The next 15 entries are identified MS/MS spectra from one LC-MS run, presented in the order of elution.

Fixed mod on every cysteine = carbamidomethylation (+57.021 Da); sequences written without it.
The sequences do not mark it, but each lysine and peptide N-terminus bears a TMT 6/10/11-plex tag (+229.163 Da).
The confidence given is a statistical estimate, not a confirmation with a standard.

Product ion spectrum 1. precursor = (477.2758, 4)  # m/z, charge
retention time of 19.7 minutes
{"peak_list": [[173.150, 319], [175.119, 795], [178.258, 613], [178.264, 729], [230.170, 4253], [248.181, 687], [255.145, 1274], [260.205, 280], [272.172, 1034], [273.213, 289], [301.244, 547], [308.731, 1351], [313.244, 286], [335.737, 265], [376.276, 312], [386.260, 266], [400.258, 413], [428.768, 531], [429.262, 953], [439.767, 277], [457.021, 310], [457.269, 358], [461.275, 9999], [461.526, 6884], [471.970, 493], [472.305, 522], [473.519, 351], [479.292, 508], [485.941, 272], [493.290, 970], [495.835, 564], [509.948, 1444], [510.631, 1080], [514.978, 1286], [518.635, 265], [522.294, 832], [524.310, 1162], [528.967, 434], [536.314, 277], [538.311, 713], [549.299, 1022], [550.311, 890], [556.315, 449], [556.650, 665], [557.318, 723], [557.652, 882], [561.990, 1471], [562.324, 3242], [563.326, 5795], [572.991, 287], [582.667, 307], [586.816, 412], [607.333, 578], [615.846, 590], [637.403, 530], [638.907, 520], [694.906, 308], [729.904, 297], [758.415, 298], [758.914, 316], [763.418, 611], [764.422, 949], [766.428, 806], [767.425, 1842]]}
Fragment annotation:
y1: 175.119
y2: 272.172
y5++: 429.262
y7++: 522.294
y8++: 586.816
y9+++: 510.631
y2-NH3: 255.145
precursor-CH4SO++++: 461.275
whole tag: 230.170
precursor-CH4SO++++ isotope: 461.526
Proposed peptide: M(ox)KEGENNKPR
How sure: probable
Molecular formula: C72[13C]12H143N20[15N]3O24S
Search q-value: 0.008
Protein match: Chromobox 5 (HP1 alpha, Q6E6J6)

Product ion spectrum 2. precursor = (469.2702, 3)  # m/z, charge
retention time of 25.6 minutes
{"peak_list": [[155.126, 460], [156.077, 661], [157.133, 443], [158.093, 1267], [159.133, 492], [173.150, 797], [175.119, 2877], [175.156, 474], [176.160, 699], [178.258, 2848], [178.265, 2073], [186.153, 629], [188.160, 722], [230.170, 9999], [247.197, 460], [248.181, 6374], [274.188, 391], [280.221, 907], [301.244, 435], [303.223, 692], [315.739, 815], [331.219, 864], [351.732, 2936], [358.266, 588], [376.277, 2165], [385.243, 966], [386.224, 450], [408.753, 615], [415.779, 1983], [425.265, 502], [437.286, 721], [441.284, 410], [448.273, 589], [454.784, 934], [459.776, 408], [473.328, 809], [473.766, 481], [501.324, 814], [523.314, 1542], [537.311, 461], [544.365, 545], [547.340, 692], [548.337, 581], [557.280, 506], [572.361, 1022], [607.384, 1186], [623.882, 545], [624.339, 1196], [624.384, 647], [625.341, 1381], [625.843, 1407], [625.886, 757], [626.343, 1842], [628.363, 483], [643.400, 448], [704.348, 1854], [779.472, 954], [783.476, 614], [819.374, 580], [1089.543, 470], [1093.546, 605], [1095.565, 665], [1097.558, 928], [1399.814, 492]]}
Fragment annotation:
y1: 175.119
y5: 557.280
y6: 704.348
y7: 819.374
b2++: 351.732
b3++: 425.265
b5++: 537.311
y1-NH3: 158.093
b4-H2O++: 459.776
whole tag: 230.170
Proposed peptide: KDFSHTGR
How sure: confident
Molecular formula: C56[13C]8H102N16[15N]2O17
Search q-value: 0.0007

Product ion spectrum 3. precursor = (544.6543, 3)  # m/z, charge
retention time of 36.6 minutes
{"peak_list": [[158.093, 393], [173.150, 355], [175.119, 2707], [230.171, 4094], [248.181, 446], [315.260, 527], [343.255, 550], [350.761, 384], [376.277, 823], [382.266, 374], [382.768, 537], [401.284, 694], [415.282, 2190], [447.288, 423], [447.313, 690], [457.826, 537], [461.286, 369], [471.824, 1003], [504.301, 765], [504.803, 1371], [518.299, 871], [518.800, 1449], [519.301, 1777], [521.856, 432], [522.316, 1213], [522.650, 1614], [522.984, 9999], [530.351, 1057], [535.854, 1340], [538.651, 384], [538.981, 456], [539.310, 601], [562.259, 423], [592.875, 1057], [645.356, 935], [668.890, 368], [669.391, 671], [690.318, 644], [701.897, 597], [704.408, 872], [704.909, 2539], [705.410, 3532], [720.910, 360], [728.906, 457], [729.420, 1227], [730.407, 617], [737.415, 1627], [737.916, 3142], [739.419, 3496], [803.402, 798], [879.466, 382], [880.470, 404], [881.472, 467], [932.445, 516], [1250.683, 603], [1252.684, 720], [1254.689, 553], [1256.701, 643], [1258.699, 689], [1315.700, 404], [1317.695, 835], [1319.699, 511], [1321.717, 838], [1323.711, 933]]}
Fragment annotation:
y1: 175.119
y5: 562.259
y6: 690.318
y7: 803.402
y8: 932.445
y9++: 645.356
b1: 343.255
b2++: 350.761
b3++: 415.282
b4++: 471.824
b5++: 535.854
b6++: 592.875
b9++: 729.420
y1-NH3: 158.093
b9-NH3++: 720.910
a1: 315.260
precursor-H2O+++: 538.651
precursor-NH3+++: 538.981
whole tag: 230.171
Proposed peptide: IKEIQNTGDR
How sure: confident
Molecular formula: C64[13C]8H124N18[15N]2O22
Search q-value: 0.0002
Protein match: Plectin (LOC113834516, A0A8C2MMF7)

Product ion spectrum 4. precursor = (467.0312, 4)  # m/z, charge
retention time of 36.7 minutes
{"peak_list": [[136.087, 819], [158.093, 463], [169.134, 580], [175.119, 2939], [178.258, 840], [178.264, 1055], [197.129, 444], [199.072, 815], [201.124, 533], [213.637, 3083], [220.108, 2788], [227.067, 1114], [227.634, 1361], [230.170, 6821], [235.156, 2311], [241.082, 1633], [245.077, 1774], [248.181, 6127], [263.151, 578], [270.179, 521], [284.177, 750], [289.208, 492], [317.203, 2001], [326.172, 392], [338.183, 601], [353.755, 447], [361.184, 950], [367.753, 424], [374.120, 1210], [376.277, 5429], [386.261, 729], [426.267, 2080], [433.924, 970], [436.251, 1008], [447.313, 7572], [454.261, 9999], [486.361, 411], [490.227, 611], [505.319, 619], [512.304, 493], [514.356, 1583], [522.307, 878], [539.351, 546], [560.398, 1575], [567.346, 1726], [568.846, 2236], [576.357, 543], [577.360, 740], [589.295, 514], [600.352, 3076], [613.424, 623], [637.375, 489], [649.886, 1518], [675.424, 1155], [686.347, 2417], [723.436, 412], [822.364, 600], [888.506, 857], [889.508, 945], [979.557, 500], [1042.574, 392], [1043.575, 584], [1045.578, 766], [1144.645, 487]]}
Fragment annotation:
y1: 175.119
y3: 361.184
y4: 490.227
y5: 589.295
y6: 686.347
y7++: 522.307
y9++: 600.352
y10++: 649.886
b1: 317.203
b2: 454.261
b2++: 227.634
b3: 567.346
b3++: 284.177
b5: 723.436
y1-NH3: 158.093
b2-H2O: 436.251
a1: 289.208
a2: 426.267
a3: 539.351
internal LVG: 270.179
internal PVE: 326.172
internal GVK: 514.356
internal VGVK: 613.424
whole tag: 230.170
Proposed peptide: SHLVGVKPVEADR
How sure: confident
Molecular formula: C77[13C]8H143N21[15N]2O23
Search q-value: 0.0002
Protein match: Protein transport protein sec16 (Sec16a, A0A8C2N124)

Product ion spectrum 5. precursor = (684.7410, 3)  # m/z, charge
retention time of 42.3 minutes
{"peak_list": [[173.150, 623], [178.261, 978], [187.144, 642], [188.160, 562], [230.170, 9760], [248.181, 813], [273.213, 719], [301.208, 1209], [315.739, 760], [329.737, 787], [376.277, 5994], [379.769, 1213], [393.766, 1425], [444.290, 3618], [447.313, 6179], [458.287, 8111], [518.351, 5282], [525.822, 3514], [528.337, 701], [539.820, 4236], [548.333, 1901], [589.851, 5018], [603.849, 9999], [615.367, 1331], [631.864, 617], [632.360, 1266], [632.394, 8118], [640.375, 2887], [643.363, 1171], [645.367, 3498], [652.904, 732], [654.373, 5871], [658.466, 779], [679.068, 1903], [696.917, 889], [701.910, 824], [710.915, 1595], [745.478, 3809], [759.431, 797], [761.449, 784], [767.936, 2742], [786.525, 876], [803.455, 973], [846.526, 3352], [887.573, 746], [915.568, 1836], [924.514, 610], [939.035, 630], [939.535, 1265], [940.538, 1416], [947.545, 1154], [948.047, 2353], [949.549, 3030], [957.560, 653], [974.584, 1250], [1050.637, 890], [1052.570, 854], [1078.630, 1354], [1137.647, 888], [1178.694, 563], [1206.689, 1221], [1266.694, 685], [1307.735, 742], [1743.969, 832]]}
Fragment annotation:
y1: 376.277
y2: 447.313
y3: 518.351
y4: 632.394
y5: 745.478
y6: 846.526
y7: 974.584
y8: 1137.647
y9: 1266.694
b1: 301.208
b2: 658.466
b2++: 329.737
b3: 786.525
b3++: 393.766
b4: 915.568
b4++: 458.287
b5: 1078.630
b5++: 539.820
b6: 1206.689
b6++: 603.849
b7: 1307.735
b7++: 654.373
b8++: 710.915
b9++: 767.936
b10++: 803.455
y4-NH3: 615.367
y7-NH3: 957.560
b7-H2O++: 645.367
b8-H2O++: 701.910
a1: 273.213
a4: 887.573
a5: 1050.637
a6: 1178.694
precursor-NH3+++: 679.068
whole tag: 230.170
Proposed peptide: AKQEYQTLNAAK
How sure: confident
Molecular formula: C83[13C]12H157N20[15N]3O26
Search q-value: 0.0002
Protein match: Small ribosomal subunit protein mS27 (Mrps27, G3HIT8)

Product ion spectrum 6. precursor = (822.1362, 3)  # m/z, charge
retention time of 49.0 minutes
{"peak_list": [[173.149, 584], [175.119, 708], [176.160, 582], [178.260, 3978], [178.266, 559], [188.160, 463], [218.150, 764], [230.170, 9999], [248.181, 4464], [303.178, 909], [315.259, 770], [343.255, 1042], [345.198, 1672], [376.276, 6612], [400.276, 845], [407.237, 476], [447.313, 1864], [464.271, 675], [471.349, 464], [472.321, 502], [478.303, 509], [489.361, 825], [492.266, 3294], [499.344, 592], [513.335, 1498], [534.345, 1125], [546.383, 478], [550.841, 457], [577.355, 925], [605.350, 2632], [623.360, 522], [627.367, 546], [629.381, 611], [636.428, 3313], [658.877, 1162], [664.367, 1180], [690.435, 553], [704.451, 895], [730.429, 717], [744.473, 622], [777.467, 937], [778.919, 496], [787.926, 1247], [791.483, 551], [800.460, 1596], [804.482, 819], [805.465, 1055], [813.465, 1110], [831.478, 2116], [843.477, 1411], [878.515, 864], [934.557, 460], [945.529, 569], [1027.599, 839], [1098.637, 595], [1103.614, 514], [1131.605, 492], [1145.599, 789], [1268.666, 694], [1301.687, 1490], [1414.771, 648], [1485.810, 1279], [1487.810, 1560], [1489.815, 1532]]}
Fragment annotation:
y1: 376.276
y2: 447.313
y3: 534.345
y5: 690.435
y6: 777.467
b6++: 550.841
b8++: 658.877
b11++: 787.926
b11-H2O++: 778.919
whole tag: 230.170
Proposed peptide: VDKGIETDGSNLSGVSAK
How sure: probable
Molecular formula: C97[13C]12H185N24[15N]3O36
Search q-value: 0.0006

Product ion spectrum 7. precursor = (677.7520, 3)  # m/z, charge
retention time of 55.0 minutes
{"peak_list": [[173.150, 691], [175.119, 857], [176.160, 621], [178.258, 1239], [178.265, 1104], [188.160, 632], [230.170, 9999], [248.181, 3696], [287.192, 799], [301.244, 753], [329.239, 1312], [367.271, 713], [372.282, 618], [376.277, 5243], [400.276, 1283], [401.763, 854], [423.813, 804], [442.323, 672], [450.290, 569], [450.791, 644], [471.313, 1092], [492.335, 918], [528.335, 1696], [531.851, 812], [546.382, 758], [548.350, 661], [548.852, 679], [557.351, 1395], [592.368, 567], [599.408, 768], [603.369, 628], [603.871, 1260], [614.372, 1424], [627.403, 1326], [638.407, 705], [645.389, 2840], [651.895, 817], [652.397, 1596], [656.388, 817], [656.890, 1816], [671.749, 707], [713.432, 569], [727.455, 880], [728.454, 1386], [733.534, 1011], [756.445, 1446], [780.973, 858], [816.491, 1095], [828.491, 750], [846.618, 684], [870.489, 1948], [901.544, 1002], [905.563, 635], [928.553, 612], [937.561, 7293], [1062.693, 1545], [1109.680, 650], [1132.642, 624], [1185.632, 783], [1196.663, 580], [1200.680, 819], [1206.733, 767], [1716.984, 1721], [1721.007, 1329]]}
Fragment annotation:
y1: 376.277
y2: 733.534
y2++: 367.271
y3: 846.618
y3++: 423.813
y5: 1062.693
y5++: 531.851
y7++: 638.407
y10++: 780.973
y11++: 816.491
b1: 287.192
b2: 400.276
b3: 471.313
b4: 528.335
b5: 627.403
b6: 756.445
b7: 870.489
b10: 1185.632
b12++: 828.491
a2: 372.282
a5: 599.408
a6: 728.454
precursor-H2O+++: 671.749
whole tag: 230.170
Proposed peptide: GLAGVENVSELKK
How sure: confident
Molecular formula: C82[13C]12H162N19[15N]3O26
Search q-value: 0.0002

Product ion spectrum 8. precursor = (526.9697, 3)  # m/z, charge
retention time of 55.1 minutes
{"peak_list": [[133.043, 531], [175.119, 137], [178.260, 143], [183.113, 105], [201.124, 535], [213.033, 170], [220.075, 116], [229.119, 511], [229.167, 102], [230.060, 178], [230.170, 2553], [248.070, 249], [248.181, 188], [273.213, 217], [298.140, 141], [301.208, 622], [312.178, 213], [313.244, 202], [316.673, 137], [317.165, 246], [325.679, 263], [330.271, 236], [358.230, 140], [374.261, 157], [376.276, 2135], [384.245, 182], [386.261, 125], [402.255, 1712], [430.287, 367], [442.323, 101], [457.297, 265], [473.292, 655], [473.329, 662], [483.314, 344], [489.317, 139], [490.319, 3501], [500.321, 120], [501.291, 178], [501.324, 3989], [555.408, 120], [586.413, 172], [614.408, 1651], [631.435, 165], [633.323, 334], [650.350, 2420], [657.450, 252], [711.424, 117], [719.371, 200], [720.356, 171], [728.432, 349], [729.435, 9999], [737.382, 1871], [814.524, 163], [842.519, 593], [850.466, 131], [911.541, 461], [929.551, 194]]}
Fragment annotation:
y1: 376.276
y2: 490.319
y3: 650.350
y3++: 325.679
y4: 737.382
y5: 850.466
b1: 301.208
b2: 402.255
b3: 501.324
b4: 614.408
b5: 729.435
b6: 842.519
b7: 929.551
y2-NH3: 473.292
y3-NH3: 633.323
y3-NH3++: 317.165
y4-H2O: 719.371
y4-NH3: 720.356
b2-H2O: 384.245
b3-H2O: 483.314
b5-H2O: 711.424
b7-H2O: 911.541
a1: 273.213
a2: 374.261
a3: 473.329
a4: 586.413
a6: 814.524
internal TV-H2O: 183.113
internal TV: 201.124
internal SC-CO: 220.075
internal LD: 229.119
internal SC-H2O: 230.060
internal SC: 248.070
Imm-C(cam): 133.043
whole tag: 230.170
Proposed peptide: ATVLDLSCNK
How sure: confident
Molecular formula: C62[13C]8H121N15[15N]2O21S
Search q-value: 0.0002

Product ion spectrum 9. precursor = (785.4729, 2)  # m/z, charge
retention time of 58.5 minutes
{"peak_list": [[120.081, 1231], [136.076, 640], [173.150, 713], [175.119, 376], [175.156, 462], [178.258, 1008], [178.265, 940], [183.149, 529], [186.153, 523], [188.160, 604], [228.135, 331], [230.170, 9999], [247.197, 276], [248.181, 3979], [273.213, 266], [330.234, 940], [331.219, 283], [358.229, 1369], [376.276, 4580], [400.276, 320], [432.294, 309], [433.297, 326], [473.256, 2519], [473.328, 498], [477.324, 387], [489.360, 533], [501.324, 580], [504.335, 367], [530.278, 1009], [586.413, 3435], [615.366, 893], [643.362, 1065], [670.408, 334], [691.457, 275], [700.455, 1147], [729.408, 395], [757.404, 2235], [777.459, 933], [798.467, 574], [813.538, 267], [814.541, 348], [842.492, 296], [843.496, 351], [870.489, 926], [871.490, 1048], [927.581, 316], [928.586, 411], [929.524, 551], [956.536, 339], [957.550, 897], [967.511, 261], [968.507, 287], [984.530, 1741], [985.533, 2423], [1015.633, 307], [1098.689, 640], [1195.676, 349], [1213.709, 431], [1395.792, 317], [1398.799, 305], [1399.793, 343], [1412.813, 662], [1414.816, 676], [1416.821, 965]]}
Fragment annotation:
y1: 376.276
y2: 489.360
y3: 586.413
y4: 700.455
y5: 813.538
y6: 927.581
b1: 358.229
b2: 473.256
b3: 530.278
b4: 643.362
b5: 757.404
b6: 870.489
b7: 984.530
b7-NH3: 967.511
a1: 330.234
a4: 615.366
a5: 729.408
a6: 842.492
a7: 956.536
whole tag: 230.170
b7-NH3 isotope: 968.507
Proposed peptide: QDGLNLNPLK
How sure: confident
Molecular formula: C64[13C]8H122N16[15N]2O20
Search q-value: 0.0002

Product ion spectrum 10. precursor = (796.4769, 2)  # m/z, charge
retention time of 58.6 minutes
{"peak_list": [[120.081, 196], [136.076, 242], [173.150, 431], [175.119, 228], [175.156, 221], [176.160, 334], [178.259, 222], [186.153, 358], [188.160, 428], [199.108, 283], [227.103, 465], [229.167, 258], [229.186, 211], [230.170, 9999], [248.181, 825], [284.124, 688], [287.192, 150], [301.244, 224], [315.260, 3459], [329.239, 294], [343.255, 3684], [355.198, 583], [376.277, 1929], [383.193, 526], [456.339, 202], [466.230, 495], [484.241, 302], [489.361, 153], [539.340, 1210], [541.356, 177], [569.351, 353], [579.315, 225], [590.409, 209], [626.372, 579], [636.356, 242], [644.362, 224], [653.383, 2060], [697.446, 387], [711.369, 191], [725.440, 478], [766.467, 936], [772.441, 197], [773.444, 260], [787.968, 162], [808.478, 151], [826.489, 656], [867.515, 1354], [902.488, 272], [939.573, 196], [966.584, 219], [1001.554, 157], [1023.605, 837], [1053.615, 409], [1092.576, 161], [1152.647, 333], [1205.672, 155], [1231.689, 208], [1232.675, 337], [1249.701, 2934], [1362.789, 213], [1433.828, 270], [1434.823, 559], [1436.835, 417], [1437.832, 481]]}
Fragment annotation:
y1: 376.277
y2: 539.340
y3: 653.383
y4: 766.467
y5: 867.515
y6: 966.584
y7: 1023.605
y8: 1152.647
y9: 1249.701
b1: 343.255
b3: 569.351
b4: 626.372
b5: 725.440
b6: 826.489
b7: 939.573
b8: 1053.615
y3-NH3: 636.356
y9-H2O: 1231.689
y9-NH3: 1232.675
b6-H2O: 808.478
a1: 315.260
a3: 541.356
a5: 697.446
precursor-NH3++: 787.968
internal PE-CO: 199.108
internal PE: 227.103
internal PEG: 284.124
internal PEGV: 383.193
internal PEGVT: 484.241
Imm-Y: 136.076
whole tag: 230.170
Proposed peptide: LPEGVTINYK
How sure: confident
Molecular formula: C68[13C]8H124N14[15N]2O20
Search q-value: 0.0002
Protein match: Integrin beta (Itgb1, G3HZ55)

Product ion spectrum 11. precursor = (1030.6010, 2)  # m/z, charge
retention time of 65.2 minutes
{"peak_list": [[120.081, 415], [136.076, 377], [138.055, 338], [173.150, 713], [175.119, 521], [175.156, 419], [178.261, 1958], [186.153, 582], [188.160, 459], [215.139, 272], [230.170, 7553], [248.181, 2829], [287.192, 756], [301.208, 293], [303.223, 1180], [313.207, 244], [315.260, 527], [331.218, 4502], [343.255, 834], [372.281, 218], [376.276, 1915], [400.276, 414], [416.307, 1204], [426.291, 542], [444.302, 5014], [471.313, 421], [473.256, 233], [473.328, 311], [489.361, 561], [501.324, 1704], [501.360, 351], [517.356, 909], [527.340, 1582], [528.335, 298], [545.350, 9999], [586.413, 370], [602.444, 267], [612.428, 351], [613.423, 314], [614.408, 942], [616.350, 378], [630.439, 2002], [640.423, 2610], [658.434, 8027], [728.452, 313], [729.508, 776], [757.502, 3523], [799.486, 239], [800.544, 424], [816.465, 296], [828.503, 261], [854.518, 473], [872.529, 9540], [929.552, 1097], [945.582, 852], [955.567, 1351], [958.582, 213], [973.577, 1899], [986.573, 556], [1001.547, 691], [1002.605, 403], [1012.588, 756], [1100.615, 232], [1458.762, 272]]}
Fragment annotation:
y1: 376.276
y2: 489.361
y3: 602.444
b1: 343.255
b2: 471.313
b3: 528.335
b5: 728.452
b6: 799.486
b8: 1001.547
b9: 1100.615
b12: 1458.762
a1: 315.260
whole tag: 230.170
Proposed peptide: LQGLSASDVTEQIIK
How sure: probable
Molecular formula: C85[13C]8H160N20[15N]2O29
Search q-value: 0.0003

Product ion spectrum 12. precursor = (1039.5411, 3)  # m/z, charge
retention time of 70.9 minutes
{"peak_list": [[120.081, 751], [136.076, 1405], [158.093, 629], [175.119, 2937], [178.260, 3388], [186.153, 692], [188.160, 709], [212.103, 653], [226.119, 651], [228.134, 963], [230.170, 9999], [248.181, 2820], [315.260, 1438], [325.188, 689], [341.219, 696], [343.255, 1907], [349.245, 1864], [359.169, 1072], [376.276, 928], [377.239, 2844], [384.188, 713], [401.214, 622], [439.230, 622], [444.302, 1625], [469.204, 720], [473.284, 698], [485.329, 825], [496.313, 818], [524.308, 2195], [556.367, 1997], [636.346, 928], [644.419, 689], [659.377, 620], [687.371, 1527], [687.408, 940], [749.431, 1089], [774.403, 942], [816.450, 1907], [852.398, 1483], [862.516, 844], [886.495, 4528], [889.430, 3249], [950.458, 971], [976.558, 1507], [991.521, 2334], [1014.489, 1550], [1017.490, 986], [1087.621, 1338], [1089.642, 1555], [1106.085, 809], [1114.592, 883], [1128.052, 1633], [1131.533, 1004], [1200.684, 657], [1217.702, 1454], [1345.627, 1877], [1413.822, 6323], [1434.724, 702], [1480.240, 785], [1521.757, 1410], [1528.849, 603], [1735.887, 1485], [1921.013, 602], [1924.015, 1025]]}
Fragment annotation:
y1: 175.119
y4: 473.284
y5: 636.346
y6: 749.431
y7: 862.516
y8: 976.558
y9: 1089.642
y10: 1217.702
y12: 1413.822
y13: 1528.849
y15++: 886.495
y19++: 1114.592
b1: 377.239
b2: 524.308
b3: 687.371
b4: 774.403
b5: 889.430
b6: 1017.490
b7: 1131.533
b9: 1345.627
b12++: 852.398
b14++: 950.458
b15++: 1014.489
b17++: 1128.052
y1-NH3: 158.093
y10-NH3: 1200.684
y19-NH3++: 1106.085
a1: 349.245
a2: 496.313
a3: 659.377
internal VQ: 228.134
internal PVQ: 325.188
internal VQL: 341.219
internal DSR: 359.169
Imm-F: 120.081
Imm-Y: 136.076
whole tag: 230.170
Proposed peptide: FFYSDQNVDSRDPVQLNLLYVQAR
How sure: confident
Molecular formula: C138[13C]4H215N36[15N]O42
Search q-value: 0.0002
Looks chimeric with: ITISSLQDLSIYNPER [z=2] - y3 401.214, b2 444.302, b4 644.419, y8 991.521, b8 1087.621, y12 1434.724, y13 1521.757, y15 1735.887

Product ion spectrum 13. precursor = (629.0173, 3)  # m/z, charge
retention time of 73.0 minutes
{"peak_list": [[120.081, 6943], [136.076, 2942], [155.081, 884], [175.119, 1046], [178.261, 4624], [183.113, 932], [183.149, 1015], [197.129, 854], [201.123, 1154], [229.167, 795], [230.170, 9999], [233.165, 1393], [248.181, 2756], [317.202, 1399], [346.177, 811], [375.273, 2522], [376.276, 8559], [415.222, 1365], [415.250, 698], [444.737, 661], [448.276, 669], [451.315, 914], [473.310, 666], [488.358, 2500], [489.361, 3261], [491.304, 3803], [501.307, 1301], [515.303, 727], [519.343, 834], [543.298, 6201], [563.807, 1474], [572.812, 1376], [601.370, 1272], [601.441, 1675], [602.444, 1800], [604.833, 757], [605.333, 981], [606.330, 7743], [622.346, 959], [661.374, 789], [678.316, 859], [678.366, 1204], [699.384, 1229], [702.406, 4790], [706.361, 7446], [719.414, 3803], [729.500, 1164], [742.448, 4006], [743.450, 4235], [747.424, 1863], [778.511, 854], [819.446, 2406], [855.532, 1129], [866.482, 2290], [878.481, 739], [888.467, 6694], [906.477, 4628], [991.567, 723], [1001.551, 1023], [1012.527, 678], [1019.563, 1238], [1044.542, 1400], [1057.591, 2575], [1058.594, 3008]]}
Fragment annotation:
y1: 376.276
y2: 491.304
y3: 606.330
y4: 719.414
y5: 866.482
b1: 317.202
b3: 543.298
b4: 706.361
b5: 819.446
b6: 906.477
b7: 1019.563
b6-H2O: 888.467
b7-H2O: 1001.551
a3: 515.303
a4: 678.366
a6: 878.481
a7: 991.567
internal LS-H2O: 183.113
internal LS: 201.123
Imm-F: 120.081
Imm-Y: 136.076
whole tag: 230.170
Proposed peptide: SPEYLSLFIDDK
How sure: confident
Molecular formula: C82[13C]8H139N15[15N]2O26
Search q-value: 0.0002

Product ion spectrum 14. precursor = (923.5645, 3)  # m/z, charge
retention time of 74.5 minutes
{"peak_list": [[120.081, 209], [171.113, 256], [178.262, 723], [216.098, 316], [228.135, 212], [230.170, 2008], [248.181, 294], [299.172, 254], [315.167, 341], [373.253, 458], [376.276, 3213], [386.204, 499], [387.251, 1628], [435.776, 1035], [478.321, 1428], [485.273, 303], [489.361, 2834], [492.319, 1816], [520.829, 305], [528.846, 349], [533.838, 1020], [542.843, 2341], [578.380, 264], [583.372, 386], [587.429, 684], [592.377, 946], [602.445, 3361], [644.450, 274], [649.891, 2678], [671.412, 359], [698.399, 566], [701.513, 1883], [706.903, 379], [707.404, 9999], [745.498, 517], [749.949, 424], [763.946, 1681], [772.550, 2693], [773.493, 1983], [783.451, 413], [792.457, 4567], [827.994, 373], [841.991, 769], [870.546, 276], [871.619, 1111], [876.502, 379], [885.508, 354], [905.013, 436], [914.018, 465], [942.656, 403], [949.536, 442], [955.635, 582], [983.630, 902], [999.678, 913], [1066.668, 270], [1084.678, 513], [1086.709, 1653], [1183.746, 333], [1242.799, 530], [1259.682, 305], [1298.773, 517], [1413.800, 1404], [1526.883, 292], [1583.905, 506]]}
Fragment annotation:
y1: 376.276
y2: 489.361
y3: 602.445
y4: 701.513
y5: 772.550
y6: 871.619
y7: 942.656
y8: 999.678
y9: 1086.709
y11: 1242.799
b1: 587.429
b2: 644.450
b3: 773.493
b3++: 387.251
b4: 870.546
b4++: 435.776
b5: 983.630
b5++: 492.319
b6: 1084.678
b6++: 542.843
b7: 1183.746
b7++: 592.377
b8: 1298.773
b8++: 649.891
b9: 1413.800
b9++: 707.404
b10: 1526.883
b10++: 763.946
b11: 1583.905
b11++: 792.457
b12++: 841.991
b13++: 885.508
b14++: 914.018
b15++: 949.536
b6-H2O: 1066.668
b6-H2O++: 533.838
b7-H2O++: 583.372
b9-H2O++: 698.399
b11-H2O++: 783.451
b13-H2O++: 876.502
b14-H2O++: 905.013
a3: 745.498
a5: 955.635
internal LG: 171.113
internal SGA: 216.098
internal GAV: 228.135
internal GAVA: 299.172
internal VSGA: 315.167
whole tag: 230.170
Proposed peptide: KGEPITVDDLGVSGAVAVLLK
How sure: confident
Molecular formula: C117[13C]12H221N26[15N]3O36
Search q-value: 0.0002

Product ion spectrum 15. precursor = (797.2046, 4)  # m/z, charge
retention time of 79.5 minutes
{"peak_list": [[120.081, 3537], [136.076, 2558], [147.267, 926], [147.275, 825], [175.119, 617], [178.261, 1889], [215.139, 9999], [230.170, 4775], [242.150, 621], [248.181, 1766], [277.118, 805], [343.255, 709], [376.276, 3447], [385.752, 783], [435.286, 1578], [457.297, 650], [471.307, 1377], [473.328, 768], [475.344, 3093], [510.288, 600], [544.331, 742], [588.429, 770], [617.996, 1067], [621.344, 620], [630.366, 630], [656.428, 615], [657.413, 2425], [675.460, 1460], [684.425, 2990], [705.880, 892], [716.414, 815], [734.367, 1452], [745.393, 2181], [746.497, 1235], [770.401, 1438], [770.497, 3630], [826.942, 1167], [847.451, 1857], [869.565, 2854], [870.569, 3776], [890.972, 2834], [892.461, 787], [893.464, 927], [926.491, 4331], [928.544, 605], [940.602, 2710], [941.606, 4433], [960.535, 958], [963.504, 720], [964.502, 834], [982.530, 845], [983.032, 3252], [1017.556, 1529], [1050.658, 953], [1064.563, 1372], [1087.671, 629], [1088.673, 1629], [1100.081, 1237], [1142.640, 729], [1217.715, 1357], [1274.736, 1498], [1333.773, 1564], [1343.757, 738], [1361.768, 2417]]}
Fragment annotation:
y1: 376.276
y2: 475.344
y3: 588.429
y4: 675.460
y5: 746.497
b3: 621.344
b8++: 705.880
b9++: 770.401
b10++: 826.942
b11++: 890.972
b12++: 926.491
b13++: 983.032
b14++: 1064.563
b15++: 1100.081
Imm-Y: 136.076
whole tag: 230.170
Proposed peptide: YLDSDTEKELQALYALQASIVK
How sure: confident
Molecular formula: C136[13C]12H240N29[15N]3O44
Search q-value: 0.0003
Protein match: Eukaryotic translation initiation factor 4 gamma, 3 (Eif4g3, A0A8C2N0C6)

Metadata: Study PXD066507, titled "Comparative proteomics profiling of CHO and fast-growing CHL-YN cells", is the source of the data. This one is from Cricetulus griseus. Digested with trypsin. Fragment spectra were generated by HCD and measured on Orbitrap Fusion Lumos.